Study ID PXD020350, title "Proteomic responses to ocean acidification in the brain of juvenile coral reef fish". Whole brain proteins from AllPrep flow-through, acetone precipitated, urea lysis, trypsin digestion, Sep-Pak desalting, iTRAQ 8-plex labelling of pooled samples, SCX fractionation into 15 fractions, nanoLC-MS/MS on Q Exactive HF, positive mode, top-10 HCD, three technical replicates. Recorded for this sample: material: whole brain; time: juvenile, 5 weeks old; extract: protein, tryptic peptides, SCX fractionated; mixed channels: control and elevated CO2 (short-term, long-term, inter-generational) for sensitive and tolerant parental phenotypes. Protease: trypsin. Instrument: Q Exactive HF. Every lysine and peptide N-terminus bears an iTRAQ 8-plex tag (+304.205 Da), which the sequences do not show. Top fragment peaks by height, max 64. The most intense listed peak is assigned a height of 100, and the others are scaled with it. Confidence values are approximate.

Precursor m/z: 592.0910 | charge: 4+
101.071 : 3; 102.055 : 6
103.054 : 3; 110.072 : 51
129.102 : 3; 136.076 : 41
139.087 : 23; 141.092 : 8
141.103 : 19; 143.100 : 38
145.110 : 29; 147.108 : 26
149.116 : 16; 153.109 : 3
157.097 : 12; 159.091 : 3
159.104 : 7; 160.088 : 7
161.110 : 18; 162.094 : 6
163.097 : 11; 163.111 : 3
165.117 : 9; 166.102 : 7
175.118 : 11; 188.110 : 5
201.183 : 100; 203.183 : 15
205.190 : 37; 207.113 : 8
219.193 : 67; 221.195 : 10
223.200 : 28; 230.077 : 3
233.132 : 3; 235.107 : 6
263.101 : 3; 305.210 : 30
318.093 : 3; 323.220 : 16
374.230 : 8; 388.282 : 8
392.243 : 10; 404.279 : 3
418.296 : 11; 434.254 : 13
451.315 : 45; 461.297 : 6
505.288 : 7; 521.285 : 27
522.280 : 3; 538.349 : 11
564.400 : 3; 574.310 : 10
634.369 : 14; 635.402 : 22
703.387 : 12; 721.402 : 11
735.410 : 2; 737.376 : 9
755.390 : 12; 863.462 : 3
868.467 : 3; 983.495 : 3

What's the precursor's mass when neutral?
It comes to 2364.335 Da, via (m/z − 1.00728) × 4.

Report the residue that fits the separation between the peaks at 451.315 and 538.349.
It works out to 87.034, which fits serine (S) (residue mass 87.032).

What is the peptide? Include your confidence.
EASYLSDDLKPSK
Assignment confidence: firm, 99%

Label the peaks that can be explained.
451.315,y(1) +K
538.349,y(2) +S
635.402,y(3) +P
434.254,b(1) +E
505.288,b(2) +A
755.390,b(4) +SY
868.467,b(5) +L
574.310,b(3)-H2O
737.376,b(4)-H2O
102.055,immonium E
136.076,immonium Y
305.210,intact tag

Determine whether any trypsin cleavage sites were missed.
None.

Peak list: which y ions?
y1, y2 and y3.

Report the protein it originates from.
Reticulon (A0A3Q1F6M1), residues 107 to 119.